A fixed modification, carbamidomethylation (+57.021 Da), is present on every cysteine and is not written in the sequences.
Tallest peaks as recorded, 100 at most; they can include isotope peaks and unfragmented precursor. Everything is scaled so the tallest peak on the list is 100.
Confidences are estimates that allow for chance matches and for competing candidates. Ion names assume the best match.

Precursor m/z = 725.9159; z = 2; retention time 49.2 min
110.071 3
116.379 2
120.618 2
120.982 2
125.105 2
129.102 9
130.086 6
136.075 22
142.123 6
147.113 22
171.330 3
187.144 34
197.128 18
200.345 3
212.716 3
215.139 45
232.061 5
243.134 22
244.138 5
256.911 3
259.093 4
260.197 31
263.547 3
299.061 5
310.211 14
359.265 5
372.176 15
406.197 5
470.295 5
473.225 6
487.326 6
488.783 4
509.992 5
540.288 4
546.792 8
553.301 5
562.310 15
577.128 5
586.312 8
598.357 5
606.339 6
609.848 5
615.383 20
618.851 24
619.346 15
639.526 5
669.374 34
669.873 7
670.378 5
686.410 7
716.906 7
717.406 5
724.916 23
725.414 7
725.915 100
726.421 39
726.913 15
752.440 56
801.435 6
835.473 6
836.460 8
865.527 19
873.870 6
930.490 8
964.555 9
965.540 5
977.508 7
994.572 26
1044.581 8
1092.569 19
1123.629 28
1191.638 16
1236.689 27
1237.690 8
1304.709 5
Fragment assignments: p(2+) 725.915; y6 752.440; b2 215.139; p(2+) M+1 726.421; y11(2+) 669.374; a2 187.144; y2 260.197; y10 1236.689; y8 994.572; y10(2+) 618.851; int. LE 243.134; y1 147.113; y5 615.383; y7 865.527; b9 1092.569; b2-H2O 197.128; b10 1191.638; int. LEE 372.176; y9(2+) 562.310; y10(2+) M+1 619.346; b3-H2O 310.211; y1-H2O 129.102; y10 M+1 1237.690; b9(2+) 546.792; b5 586.312; b7 836.460; p-H2O(2+) 716.906; y11(2+) M+1 669.873; y4 487.326; int. TLEE 473.225; y1-NH3 130.086; y9-H2O(2+) 553.301; int. LE M+1 244.138; y11(2+) M+2 670.378; y10-H2O(2+) 609.848; b11 1304.709; p-H2O(2+) M+1 717.406; y4-NH3 470.295; y3 359.265; y5-NH3 598.357; y8-H2O(2+) 488.783; int. EE 259.093; Imm-H 110.071
Likeliest peptide: ITLEELHQQVLK
Posterior probability: 0.99
PTMs: none; Elemental formula: C65H111N17O20; Calculated mass: 1449.8191 Da; Error: -1.3 ppm; Matched intensity: 77%; Cleavages seen: 11 of 11; Protein's organism: Homo sapiens; Precursor neutral mass: 1449.817 Da; Order not shown by the fragments: none

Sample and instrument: This sample is of Homo sapiens origin. Fragmentation was carried out by HCD.